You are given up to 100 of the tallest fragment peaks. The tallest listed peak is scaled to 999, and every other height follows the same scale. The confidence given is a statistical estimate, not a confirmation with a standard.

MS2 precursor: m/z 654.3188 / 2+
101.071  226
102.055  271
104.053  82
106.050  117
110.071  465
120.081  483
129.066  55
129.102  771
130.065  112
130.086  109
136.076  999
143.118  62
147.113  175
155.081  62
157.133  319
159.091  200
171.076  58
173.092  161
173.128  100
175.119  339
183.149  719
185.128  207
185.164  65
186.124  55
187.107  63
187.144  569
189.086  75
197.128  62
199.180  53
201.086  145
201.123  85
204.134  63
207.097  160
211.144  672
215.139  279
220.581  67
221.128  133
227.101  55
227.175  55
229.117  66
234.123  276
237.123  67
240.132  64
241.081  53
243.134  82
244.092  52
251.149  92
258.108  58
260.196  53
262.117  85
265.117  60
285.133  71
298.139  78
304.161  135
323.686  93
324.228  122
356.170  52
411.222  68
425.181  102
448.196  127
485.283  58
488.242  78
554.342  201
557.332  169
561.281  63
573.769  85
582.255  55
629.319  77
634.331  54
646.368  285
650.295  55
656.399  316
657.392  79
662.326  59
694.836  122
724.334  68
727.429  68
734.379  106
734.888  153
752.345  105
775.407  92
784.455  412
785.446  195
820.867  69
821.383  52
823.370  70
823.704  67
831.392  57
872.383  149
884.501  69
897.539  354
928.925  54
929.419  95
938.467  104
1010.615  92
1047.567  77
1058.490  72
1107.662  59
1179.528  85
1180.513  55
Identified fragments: 106.050 y1, 110.071 imm H, 120.081 imm F, 136.076 imm Y, 187.144 a2, 189.086 y2-H2O, 197.128 b2-H2O, 207.097 y2, 215.139 b2, 448.196 int(YFH), 561.281 int(LYFH), 634.331 a5, 662.326 b5, 775.407 b6, 938.467 b7
Call: TLYFHIYYTS
Certainty: high
Other candidates: nothing close
Molecular formula: C65H86N12O17; Theoretical neutral mass: 1306.6234 Da; Intensity explained: 24%; Bonds covered: 6 of 9; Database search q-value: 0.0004; Protein match: Protein TMED8 (TMED8, Q6PL24); Residues: 316-325; Protein's organism: Homo sapiens; Observed mass: 1306.623 Da
Probable co-eluting peptide: AEPLLGAPGELLK/2 at m/z 654.38, with 147.113 y1, 201.086 b2, 260.196 y2, 298.139 b3, 411.222 b4, 656.399 y6, 727.429 y7, 784.455 y8, 897.539 y9, 1010.615 y10

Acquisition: The sample analysed here came from Homo sapiens. Sample details: strain: HEK293; material: cell lysate; extract: GFP-Trap affinity pull-down. Cleaved with trypsin. Data were collected with HCD fragmentation on Q Exactive HF-X.